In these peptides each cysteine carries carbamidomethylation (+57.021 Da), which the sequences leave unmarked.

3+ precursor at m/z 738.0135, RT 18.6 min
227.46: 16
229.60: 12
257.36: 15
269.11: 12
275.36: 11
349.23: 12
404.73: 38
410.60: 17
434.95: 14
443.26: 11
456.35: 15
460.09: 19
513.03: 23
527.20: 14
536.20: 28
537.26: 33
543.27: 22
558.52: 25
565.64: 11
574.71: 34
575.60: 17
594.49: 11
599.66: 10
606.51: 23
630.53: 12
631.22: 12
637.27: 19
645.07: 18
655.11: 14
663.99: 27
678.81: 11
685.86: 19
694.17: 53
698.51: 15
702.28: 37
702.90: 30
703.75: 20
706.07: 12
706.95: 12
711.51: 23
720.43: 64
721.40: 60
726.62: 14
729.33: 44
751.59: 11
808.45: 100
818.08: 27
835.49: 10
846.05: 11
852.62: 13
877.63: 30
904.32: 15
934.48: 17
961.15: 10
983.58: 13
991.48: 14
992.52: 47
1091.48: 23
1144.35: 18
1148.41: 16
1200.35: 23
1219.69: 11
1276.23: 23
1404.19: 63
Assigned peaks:
404.73	y8++
543.27	y5
574.71	b9++
606.51	y11++
702.90	b11++
711.51	y7
751.59	b12++
808.45	y8
835.49	b14++
1148.41	b9
Assignment: MQQNQEQNFQQPPAPEAAR - strong
Modifications: none
Monoisotopic mass: 2211.0127 Da
Mass error: +2.7 ppm
Intensity explained: 21%
Cleavages seen: 5 of 18
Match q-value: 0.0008
Organism: Trichococcus patagoniensis
Residues the ladder does not order: M1-N8, P13-A14, P15-R19

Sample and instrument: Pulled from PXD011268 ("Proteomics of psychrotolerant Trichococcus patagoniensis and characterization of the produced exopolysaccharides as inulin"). Sample source (organism): Trichococcus patagoniensis. Digested with trypsin. Mass spectrometer: LTQ Orbitrap. Fragmentation method: CID. Expect fragment mass errors of up to 0.5 m/z.